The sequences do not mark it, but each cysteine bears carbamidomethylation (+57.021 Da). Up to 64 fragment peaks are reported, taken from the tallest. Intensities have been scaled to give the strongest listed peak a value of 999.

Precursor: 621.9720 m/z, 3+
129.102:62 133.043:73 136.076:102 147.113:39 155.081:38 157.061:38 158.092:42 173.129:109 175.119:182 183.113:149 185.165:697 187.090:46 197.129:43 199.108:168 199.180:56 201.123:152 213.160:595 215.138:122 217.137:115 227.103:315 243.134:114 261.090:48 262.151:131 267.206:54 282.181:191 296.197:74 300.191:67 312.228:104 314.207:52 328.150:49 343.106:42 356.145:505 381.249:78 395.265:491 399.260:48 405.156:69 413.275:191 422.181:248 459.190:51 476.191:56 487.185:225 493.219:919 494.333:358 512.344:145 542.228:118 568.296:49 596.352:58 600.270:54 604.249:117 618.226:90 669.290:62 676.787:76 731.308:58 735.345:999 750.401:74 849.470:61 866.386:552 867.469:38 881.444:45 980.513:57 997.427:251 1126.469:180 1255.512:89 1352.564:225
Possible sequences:
1. IVVTVPEEMMLEACSR (prob. 99%)
Chemical formula: C78H134N20O26S3; Monoisotopic mass: 1862.8940 Da; Error: +0.1 ppm; Matched intensity: 87%; From protein: Tyrosine aminotransferase (tat, A0A8P4GPP5); Residues: 476-491; Protein's organism: Dicentrarchus labrax; Observed mass: 1862.894 Da
Peak identities: 133.043 is C(cam) immonium; 158.092 is y(1)-NH3; 173.129 is VT-CO internal; 175.119 is y(1); 183.113 is VT-H2O internal; 185.165 is a(2); 197.129 is VP internal; 199.108 is PE-CO internal; 201.123 is VT internal; 213.160 is b(2); 215.138 is LE-CO internal; 227.103 is PE internal; 243.134 is LE internal; 261.090 is EM internal; 262.151 is y(2); 282.181 is VVT-H2O internal; 300.191 is VVT internal; 312.228 is b(3); 356.145 is PEE internal; 395.265 is b(4)-H2O; 399.260 is VVTV internal; 405.156 is y(3)-NH3; 413.275 is b(4); 422.181 is y(3); 476.191 is y(4)-NH3; 487.185 is PEEM internal; 493.219 is y(4); 494.333 is b(5)-H2O; 512.344 is b(5); 604.249 is y(5)-H2O; 618.226 is PEEMM internal; 676.787 is y(11) 2+; 731.308 is PEEMML internal; 735.345 is y(6); 849.470 is b(8)-H2O; 866.386 is y(7); 980.513 is b(9)-H2O; 997.427 is y(8); 1126.469 is y(9); 1255.512 is y(10); 1352.564 is y(11)

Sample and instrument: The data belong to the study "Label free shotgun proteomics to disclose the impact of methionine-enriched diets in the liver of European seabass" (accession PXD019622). Sample species: Dicentrarchus labrax. The sample: material: liver; time: 85 days of feeding. Digested with trypsin. The data come from Q Exactive.